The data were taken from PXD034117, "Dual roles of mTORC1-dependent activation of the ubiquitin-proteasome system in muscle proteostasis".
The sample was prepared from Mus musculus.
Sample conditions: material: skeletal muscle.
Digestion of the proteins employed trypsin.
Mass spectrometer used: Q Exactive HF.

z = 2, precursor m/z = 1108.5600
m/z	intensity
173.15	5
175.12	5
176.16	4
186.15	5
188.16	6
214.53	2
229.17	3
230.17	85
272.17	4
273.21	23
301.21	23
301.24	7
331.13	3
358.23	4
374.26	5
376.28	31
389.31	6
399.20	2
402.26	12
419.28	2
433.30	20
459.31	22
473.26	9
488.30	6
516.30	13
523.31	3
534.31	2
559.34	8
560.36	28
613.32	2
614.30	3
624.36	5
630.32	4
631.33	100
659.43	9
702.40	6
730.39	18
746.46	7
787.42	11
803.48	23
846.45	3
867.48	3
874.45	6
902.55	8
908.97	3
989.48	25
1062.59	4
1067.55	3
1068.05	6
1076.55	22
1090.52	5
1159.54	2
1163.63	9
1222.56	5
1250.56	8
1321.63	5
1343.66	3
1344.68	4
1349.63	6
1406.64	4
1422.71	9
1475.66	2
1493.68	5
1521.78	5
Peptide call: (+229.16)-ATNDVGSDTC(+57.02)VGSVTM(+15.99)K(+229.16) - almost certain, 99%
Monoisotopic mass: 2215.0866 Da
Error: +8.5 ppm
Bonds covered: 16 of 16
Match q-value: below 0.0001
Protein match: Titin (Ttn, A2ASS6)
Residues: 8361-8377
Neutral mass: 2215.105 Da
Residues whose order the peaks leave open: none
Fragment matches:
m/z 230.17: whole tag
m/z 273.21: a1+
m/z 301.21: b1+
m/z 331.13: int. TND
m/z 374.26: a2+
m/z 376.28: y1+
m/z 402.26: b2+
m/z 459.31: y2-CH4SO+
m/z 488.30: a3+
m/z 516.30: b3+
m/z 523.31: y2+
m/z 560.36: y3-CH4SO+
m/z 613.32: b4-H2O+
m/z 614.30: b4-NH3+
m/z 624.36: y3+
m/z 631.33: b4+
m/z 659.43: y4-CH4SO+
m/z 702.40: a5+
m/z 730.39: b5+
m/z 746.46: y5-CH4SO+
m/z 787.42: b6+
m/z 803.48: y6-CH4SO+
m/z 846.45: a7+
m/z 867.48: y6+
m/z 874.45: b7+
m/z 902.55: y7-CH4SO+
m/z 989.48: b8+
m/z 1062.59: y8-CH4SO+
m/z 1076.55: prec-CH4SO++
m/z 1090.52: b9+
m/z 1163.63: y9-CH4SO+
m/z 1222.56: a10+
m/z 1250.56: b10+
m/z 1321.63: a11+
m/z 1349.63: b11+
m/z 1406.64: b12+
m/z 1422.71: y12-CH4SO+
m/z 1475.66: b13-H2O+
m/z 1493.68: b13+
m/z 1521.78: y13-CH4SO+